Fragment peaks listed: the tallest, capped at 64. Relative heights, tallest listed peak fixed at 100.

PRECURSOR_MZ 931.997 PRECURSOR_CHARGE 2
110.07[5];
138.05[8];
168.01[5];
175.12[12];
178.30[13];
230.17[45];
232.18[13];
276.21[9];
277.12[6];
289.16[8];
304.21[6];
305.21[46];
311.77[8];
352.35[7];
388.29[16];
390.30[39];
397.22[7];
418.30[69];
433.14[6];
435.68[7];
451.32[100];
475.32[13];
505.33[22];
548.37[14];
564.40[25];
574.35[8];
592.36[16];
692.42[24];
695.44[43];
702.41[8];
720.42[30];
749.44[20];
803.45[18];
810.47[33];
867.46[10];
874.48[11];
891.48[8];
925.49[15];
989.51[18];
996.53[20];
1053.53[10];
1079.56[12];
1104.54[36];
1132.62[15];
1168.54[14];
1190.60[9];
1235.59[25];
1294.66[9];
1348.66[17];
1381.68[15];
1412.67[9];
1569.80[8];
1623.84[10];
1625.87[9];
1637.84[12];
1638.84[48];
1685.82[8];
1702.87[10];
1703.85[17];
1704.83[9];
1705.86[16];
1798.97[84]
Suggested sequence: (tmtpro)-LSSQM(ox)ADDMLK(tmtpro)
Estimated probability: 0.99
Mods: a TMTpro tag on the N-terminus, oxidation on M5 and a TMTpro tag on K11
Elemental formula: C66[13C]14H137N15[15N]4O26S2
Explained intensity: 58%
Protein: 2-amino-3-ketobutyrate coenzyme A ligase, mitochondrial (Gcat, O88986)
Position in protein: 355-365
Peak assignments: {"305.21": "whole tag", "390.30": "a1", "418.30": "b1", "433.14": "internal ADDM", "451.32": "y1", "505.33": "b2", "564.40": "y2", "574.35": "b3-H2O", "592.36": "b3", "692.42": "a4", "695.44": "y3", "702.41": "b4-H2O", "720.42": "b4", "803.45": "b5-CH4SO", "810.47": "y4", "867.46": "b5", "925.49": "y5", "989.51": "b7-CH4SO", "996.53": "y6", "1079.56": "y7-CH4SO", "1104.54": "b8-CH4SO", "1168.54": "b8", "1235.59": "b9-CH4SO", "1294.66": "y9-CH4SO", "1348.66": "b10-CH4SO", "1381.68": "y10-CH4SO", "1412.67": "b10"}

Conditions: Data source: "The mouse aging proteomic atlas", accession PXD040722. The sample material stems from Mus musculus. The sample: strain: C57BL/6J; genotype: wild type; mixed in run: ages 6, 15, 24 and 30 months. Proteolysis: trypsin. The instrument was Orbitrap Fusion Lumos.